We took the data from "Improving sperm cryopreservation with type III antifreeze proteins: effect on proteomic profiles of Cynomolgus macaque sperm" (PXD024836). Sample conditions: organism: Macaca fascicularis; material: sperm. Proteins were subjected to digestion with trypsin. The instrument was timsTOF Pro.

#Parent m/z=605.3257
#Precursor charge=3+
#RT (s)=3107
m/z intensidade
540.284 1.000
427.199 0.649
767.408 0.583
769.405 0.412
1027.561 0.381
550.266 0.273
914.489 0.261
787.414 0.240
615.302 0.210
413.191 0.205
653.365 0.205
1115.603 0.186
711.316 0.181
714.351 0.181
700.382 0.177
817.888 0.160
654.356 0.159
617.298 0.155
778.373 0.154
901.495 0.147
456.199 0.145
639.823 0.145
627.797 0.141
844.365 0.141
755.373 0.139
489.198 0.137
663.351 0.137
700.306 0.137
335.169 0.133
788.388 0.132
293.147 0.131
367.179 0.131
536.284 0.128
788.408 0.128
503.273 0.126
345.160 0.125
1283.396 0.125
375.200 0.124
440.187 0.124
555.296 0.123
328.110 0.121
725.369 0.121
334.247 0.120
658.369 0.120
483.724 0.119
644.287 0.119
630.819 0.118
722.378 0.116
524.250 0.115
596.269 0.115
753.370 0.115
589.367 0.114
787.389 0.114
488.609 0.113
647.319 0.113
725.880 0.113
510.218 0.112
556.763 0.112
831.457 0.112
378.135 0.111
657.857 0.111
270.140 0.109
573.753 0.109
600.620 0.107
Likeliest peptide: LKEESLSLFNILHDR, probability 0.99
PTMs: none; Formula: C81H132N22O25; Precursor mass error: -10.0 ppm; Share of listed intensity explained: 35%; Measured neutral mass: 1812.955 Da; Stretches of unproven order: L1-E3, S5-L6, L8-F9, H13-R15
Assigned peaks:
  540.284 y4
  427.199 y3
  767.408 y6
  769.405 b7-H2O
  1027.561 y8
  787.414 b7
  653.365 y5
  700.382 b6
  375.200 y6-H2O++
  722.378 y12++
  657.857 y11++